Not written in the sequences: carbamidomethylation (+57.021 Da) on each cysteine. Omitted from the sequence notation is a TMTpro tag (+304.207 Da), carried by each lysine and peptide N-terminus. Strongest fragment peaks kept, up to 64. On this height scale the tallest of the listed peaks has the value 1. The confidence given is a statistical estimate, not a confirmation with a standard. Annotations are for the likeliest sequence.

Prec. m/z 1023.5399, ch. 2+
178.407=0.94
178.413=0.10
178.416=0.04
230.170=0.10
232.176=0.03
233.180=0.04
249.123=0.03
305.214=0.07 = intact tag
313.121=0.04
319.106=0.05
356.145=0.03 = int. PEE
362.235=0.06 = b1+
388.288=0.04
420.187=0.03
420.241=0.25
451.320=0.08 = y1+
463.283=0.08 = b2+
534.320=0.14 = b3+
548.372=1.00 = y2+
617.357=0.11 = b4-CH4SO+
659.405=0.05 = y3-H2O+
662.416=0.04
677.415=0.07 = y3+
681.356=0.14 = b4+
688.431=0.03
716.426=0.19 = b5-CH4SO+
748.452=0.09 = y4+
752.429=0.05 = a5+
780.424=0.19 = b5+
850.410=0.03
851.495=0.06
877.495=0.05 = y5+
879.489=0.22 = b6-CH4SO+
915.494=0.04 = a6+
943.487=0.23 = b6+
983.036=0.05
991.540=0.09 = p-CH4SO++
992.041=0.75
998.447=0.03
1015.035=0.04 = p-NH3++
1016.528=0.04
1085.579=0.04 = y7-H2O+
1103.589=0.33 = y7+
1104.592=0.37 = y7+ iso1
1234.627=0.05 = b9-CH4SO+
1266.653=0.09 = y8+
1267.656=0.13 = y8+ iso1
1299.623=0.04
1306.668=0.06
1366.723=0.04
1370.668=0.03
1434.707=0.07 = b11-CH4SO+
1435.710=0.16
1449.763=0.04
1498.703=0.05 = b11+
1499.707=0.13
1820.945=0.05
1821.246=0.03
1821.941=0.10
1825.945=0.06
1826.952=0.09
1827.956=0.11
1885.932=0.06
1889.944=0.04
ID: GTAM(ox)VYPEEAEPK
Certainty: firm
Modifications: oxidation on M4
Calculated mass: 2045.0636 Da
Share of listed intensity explained: 53%
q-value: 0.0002
Source protein: DNA damage-binding protein 1 (DDB1, Q16531)
Species: Homo sapiens
Neutral mass: 2045.065 Da
Cleavage: one end was not made by the enzyme
Order taken from the database: P7-E8

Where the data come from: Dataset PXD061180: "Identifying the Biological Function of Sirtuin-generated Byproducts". The sample under study is from Homo sapiens. The study asks whether O-acetyl-ADP-ribose, a byproduct of sirtuin deacetylation, and related metabolites bind proteins. HCT116 cell lysates were treated with water or each metabolite, heated over a temperature gradient, and the soluble proteome was quantified in one TMTpro multiplex using a proteome integral solubility (PISA) assay. The runs are basic reversed-phase fractions of that single multiplex. Recorded for this sample: strain: HCT116; material: cell lysate; extract: soluble fraction after 48-58 °C heat gradient; multiplexed treatments: water control, O-acetyl-ADP-ribose, ADP-ribose, nicotinamide, NAD, AMP (1 mM each). Protease for the digest: trypsin. For these measurements the instrument was Orbitrap Fusion Lumos and fragmentation was done by HCD.